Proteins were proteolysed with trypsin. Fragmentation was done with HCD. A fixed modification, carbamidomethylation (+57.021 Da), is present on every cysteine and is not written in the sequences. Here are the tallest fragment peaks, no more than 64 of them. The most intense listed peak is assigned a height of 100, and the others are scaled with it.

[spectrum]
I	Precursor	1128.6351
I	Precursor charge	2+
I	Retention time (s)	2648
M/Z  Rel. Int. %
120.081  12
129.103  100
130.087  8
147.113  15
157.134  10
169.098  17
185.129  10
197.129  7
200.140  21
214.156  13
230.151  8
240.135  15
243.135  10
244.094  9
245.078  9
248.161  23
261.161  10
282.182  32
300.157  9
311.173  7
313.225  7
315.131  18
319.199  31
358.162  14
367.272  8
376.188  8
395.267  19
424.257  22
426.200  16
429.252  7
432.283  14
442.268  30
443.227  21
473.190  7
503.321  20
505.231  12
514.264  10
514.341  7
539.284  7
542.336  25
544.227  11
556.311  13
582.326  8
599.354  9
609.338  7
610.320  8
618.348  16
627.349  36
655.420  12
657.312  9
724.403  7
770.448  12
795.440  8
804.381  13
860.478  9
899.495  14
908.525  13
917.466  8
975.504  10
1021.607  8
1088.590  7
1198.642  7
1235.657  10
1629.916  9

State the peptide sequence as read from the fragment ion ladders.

Precursor m/z 1128.6351, charge 2+, neutral mass 2255.256 Da.

Take water plus a proton (19.018) as the start and read the y series from the C-terminus:
y1 147.113: +128.095 = K
y2 248.161: +101.048 = T
y3 319.199: +71.038 = A
y4 432.283: +113.084 = L/I
y5 503.321: +71.038 = A
y6 618.348: +115.027 = D
y8 860.478: +242.130 = tentatively E + L/I, or K + N, order unknown
y9 975.504: +115.026 = D
y10 1088.590: +113.086 = L/I
y11 1235.657: +147.067 = F
y? 1629.916: +394.259 = a gap of unknown composition
What is left from the last y ion to MH+: 626.35 = a gap of unknown composition

b ions: N-terminus first, starting mass one proton (1.007):
b2 185.129: +184.122 = tentatively A + L/I, order unknown
b3 313.225: +128.096 = K
b4 442.268: +129.043 = E
b5 556.311: +114.043 = N
b6 627.349: +71.038 = A
b7 724.403: +97.054 = P
b8 795.440: +71.037 = A
b9 908.525: +113.085 = L/I
b10 1021.607: +113.082 = L/I

The steps fix (184.122 Da)KENAPALLFLD(242.130 Da)DALATK, where a mass stands for residues that they leave open. Leu and Ile weigh the same, so both are written L.

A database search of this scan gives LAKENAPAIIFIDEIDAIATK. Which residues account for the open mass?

The gap of 184.122 is LA, calculated 184.121.
The gap of 242.130 is EI, calculated 242.127.
Its calculated mass is 2255.241 Da, and the precursor gives 2255.256.

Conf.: 0.99
Fragment ions: [(120.081, "immonium F"), (129.103, "y1-H2O+"), (130.087, "y1-NH3+"), (147.113, "y1+"), (157.134, "a2+"), (169.098, "AP internal"), (185.129, "b2+"), (200.140, "AK internal"), (230.151, "y2-H2O+"), (240.135, "APA internal"), (243.135, "EI internal"), (244.094, "EN internal"), (245.078, "DE internal"), (248.161, "y2+"), (261.161, "IF internal"), (282.182, "PAI internal"), (300.157, "IDA internal"), (313.225, "b3+"), (315.131, "ENA internal"), (319.199, "y3+"), (358.162, "IDE internal"), (376.188, "FID internal"), (395.267, "PAII internal"), (424.257, "b4-H2O+"), (432.283, "y4+"), (442.268, "b4+"), (443.227, "AKEN internal"), (473.190, "DEID internal"), (503.321, "y5+"), (505.231, "FIDE internal"), (539.284, "b5-NH3+"), (542.336, "PAIIF internal"), (556.311, "b5+"), (599.354, "a6+"), (609.338, "b6-H2O+"), (610.320, "b6-NH3+"), (618.348, "y6+"), (627.349, "b6+"), (655.420, "PAIIFI internal"), (724.403, "b7+"), (795.440, "b8+"), (860.478, "y8+"), (899.495, "y17-NH3++"), (908.525, "b9+"), (975.504, "y9+"), (1021.607, "b10+"), (1088.590, "y10+"), (1235.657, "y11+"), (1629.916, "y15+")]